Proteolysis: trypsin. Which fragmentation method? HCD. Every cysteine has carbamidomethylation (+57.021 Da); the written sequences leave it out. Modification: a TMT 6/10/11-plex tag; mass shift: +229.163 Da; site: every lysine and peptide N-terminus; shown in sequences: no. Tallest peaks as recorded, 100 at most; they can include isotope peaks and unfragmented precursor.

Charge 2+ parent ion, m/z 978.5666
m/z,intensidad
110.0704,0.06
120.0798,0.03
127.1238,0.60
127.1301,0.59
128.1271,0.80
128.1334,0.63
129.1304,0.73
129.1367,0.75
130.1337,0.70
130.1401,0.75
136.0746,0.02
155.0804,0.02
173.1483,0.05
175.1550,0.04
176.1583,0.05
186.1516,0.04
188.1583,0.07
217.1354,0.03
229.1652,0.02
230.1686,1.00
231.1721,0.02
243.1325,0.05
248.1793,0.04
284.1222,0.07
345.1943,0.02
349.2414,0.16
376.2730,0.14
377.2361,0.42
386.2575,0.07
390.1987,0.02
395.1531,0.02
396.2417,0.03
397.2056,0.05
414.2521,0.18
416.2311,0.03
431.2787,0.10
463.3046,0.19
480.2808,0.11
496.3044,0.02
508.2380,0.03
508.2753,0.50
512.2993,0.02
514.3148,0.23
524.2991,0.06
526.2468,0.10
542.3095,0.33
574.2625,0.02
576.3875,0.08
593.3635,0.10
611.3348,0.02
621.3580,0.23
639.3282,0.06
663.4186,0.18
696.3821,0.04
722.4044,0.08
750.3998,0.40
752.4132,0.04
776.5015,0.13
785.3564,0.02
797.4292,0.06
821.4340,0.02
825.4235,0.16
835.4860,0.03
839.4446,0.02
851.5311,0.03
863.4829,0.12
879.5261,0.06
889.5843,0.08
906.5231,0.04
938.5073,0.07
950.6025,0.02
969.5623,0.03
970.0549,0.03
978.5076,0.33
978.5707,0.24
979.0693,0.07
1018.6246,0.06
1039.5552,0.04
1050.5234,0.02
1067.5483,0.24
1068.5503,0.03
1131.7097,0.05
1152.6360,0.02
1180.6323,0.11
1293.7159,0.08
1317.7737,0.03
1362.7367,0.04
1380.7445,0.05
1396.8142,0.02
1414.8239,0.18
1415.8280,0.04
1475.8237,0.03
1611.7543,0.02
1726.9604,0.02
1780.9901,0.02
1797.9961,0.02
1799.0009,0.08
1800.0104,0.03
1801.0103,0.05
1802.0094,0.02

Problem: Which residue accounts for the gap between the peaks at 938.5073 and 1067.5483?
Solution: A residue mass of 129.0426, that of glutamate (E), matches the observed gap of 129.0410.

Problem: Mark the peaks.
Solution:
reporter ion	127.12
reporter ion	127.13
reporter ion	128.13
reporter ion	128.13
reporter ion	129.13
reporter ion	129.14
reporter ion	130.13
reporter ion	130.14
int. PG	155.08
tag ion	230.17
tag ion M+1	231.17
int. EL	243.13
int. PGE	284.12
y1	376.27
a2	386.26
b2-H2O	396.24
int. PGEL	397.21
b2	414.25
y2	463.30
a3	514.31
b3-H2O	524.30
int. PGELE	526.25
b3	542.31
y3	576.39
int. PGELEI	639.33
y4	663.42
b5	696.38
y5	776.50
a6	797.43
b6	825.42
y6	889.58
b7	938.51
precursor-H2O^2	969.56
precursor^2	978.57
precursor^2 M+1	979.07
y7	1018.62
a8	1039.56
b8-NH3	1050.52
b8	1067.55
b8 M+1	1068.55
y8	1131.71
a9	1152.64
b9	1180.63
b10	1293.72
y10	1317.77
b11-H2O	1362.74
b11	1380.74
y11-H2O	1396.81
y11	1414.82
y11 M+1	1415.83
b12-H2O	1475.82

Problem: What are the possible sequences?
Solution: PSQPGELEILSISK - secure

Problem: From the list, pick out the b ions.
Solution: b2, b3, b5, b6, b7, b8, b9, b10 and b11.

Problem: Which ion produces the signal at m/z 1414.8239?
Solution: The ion y11 accounts for m/z 1414.8239: the last 11 residues (PGELEILSISK), charge 1+.

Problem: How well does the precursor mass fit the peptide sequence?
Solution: -8.1 ppm, based on a calculated m/z of 978.5745.